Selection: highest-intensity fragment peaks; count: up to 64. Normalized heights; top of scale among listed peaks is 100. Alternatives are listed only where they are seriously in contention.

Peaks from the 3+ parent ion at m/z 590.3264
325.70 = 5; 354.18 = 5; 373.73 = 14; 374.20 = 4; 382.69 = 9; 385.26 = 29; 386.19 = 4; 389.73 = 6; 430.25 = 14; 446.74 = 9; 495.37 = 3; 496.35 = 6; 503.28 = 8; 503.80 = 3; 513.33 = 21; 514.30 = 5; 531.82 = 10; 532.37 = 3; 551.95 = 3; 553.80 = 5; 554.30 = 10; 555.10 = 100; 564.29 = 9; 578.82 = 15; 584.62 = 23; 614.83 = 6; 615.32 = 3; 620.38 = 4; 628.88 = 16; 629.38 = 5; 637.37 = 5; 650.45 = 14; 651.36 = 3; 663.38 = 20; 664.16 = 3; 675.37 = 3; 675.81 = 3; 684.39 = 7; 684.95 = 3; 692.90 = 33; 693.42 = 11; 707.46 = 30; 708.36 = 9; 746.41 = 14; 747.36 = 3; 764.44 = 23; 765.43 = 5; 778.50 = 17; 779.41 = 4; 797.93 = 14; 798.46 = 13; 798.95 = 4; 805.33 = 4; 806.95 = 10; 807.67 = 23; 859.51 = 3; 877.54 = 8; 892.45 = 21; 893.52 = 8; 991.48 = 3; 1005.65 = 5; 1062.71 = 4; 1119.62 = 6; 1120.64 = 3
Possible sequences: {"(tmtpro)-DGSVTLNAGHQPLR": "99%"}
Calculated monoisotopic mass: 1767.9552 Da; Precursor error: +1.2 ppm; Share of listed intensity explained: 61%; Backbone bonds with an ion: 11 of 13; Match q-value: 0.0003; From protein: Putative large multi-functional protein (KY5_0679, A0A291Q2I4); Taxon: Streptomyces formicae; Observed mass: 1767.957 Da; Stretches of unproven order: G2-S3, P12-L13
Labelled peaks: 325.70 [y5 2+] | 354.18 [y6 2+] | 382.69 [b5 2+] | 385.26 [y3] | 386.19 [y3 M+1] | 389.73 [y7 2+] | 446.74 [y8 2+] | 495.37 [y4-H2O] | 503.28 [y9 2+] | 513.33 [y4] | 514.30 [y4 M+1] | 531.82 [b8 2+] | 554.30 [y10 2+] | 564.29 [b3] | 584.62 [precursor-H2O 3+] | 628.88 [b10 2+] | 650.45 [y5] | 651.36 [y5 M+1] | 663.38 [b4] | 675.37 [y13 2+] | 692.90 [b11 2+] | 707.46 [y6] | 708.36 [y6 M+1] | 746.41 [b5-H2O] | 747.36 [b5-H2O M+1] | 764.44 [b5] | 765.43 [b5 M+1] | 778.50 [y7] | 779.41 [y7 M+1] | 797.93 [b13 2+] | 859.51 [b6-H2O] | 877.54 [b6] | 892.45 [y8] | 893.52 [y8 M+1] | 991.48 [b7] | 1005.65 [y9] | 1062.71 [b8] | 1119.62 [b9] | 1120.64 [b9 M+1]

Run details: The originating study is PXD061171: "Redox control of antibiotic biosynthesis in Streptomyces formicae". Species sampled: Streptomyces formicae. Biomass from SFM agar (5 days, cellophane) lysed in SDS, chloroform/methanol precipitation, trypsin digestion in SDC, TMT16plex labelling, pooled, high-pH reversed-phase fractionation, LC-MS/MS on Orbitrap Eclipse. Sample conditions: material: whole-cell biomass; medium: SFM agar; time: 5 days growth. The proteins had been digested by trypsin. These are CID spectra acquired on Orbitrap Eclipse. Fragments were measured at unit resolution, so match them within 0.5 m/z.